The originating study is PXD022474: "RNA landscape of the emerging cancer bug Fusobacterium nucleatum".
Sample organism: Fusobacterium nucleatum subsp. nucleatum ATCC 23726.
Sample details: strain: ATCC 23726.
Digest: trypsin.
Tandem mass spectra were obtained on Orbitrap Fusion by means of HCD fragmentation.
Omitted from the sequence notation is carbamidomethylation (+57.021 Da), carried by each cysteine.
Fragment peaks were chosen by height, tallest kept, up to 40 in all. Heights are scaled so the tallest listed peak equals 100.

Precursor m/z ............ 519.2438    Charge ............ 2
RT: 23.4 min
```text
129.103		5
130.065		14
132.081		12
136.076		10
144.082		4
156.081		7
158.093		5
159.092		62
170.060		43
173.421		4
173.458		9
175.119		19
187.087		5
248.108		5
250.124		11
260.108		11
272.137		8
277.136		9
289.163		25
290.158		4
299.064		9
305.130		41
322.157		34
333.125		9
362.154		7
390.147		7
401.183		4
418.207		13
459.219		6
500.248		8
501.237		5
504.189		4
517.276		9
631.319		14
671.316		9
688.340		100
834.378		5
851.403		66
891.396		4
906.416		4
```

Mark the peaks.
688.340 = y6, 851.403 = y7, 159.092 = W immonium, 322.157 = a2, 289.163 = y2, 175.119 = y1, 631.319 = y5, 418.207 = y3, 136.076 = Y immonium, 671.316 = y6-NH3, 517.276 = y4, 500.248 = y4-NH3, 272.137 = y2-NH3, 834.378 = y7-NH3, 158.093 = y1-NH3, 401.183 = y3-NH3, 504.189 = b4-NH3

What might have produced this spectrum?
{"WYGNVENR": "confident"}

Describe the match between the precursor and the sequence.
The m/z should be 519.2436 in theory, so the error is +0.4 ppm.

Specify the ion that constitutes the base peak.
m/z 688.340 corresponds to y6, i.e. the last 6 residues (GNVENR), charge 1+.